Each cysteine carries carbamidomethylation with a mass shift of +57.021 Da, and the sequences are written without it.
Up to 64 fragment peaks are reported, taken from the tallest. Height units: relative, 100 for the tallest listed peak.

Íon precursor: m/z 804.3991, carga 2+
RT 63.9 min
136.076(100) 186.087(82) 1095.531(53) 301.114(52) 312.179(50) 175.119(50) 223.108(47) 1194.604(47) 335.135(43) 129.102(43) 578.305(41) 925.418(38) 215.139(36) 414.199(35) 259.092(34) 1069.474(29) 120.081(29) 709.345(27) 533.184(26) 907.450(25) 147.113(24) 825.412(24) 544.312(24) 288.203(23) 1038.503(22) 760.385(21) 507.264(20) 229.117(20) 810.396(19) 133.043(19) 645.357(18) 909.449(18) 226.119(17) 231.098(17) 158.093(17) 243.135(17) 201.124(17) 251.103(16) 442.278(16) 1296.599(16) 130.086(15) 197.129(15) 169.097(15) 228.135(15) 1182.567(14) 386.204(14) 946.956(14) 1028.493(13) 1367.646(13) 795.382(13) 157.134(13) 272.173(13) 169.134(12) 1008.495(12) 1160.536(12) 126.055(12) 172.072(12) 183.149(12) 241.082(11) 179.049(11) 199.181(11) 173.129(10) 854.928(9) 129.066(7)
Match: NADIVSTFDTPNSVK [confident]
Modifications: none
Chemical formula: C69H110N18O26
Matched intensity: 33%
Backbone bonds with an ion: 10 of 14
Neutral mass: 1606.784 Da
Order taken from the database: N1-A2, P11-V14
Peaks accounted for: 120.081 -> immonium F; 129.102 -> y1-H2O; 130.086 -> y1-NH3; 147.113 -> y1; 158.093 -> a2; 186.087 -> b2; 301.114 -> b3; 386.204 -> a4; 414.199 -> b4; 544.312 -> y5; 645.357 -> y6; 760.385 -> y7; 907.450 -> y8; 1008.495 -> y9; 1095.531 -> y10; 1194.604 -> y11

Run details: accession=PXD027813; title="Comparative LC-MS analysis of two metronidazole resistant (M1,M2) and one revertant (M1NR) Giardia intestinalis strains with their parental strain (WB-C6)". The sample material stems from Giardia lamblia ATCC 50803. Experimental condition: material: trophozoite cells; medium: TYI-S-33; strain: WB-C6; genotype: parental, metronidazole sensitive. Digested with trypsin. Acquisition: HCD on Q Exactive Plus.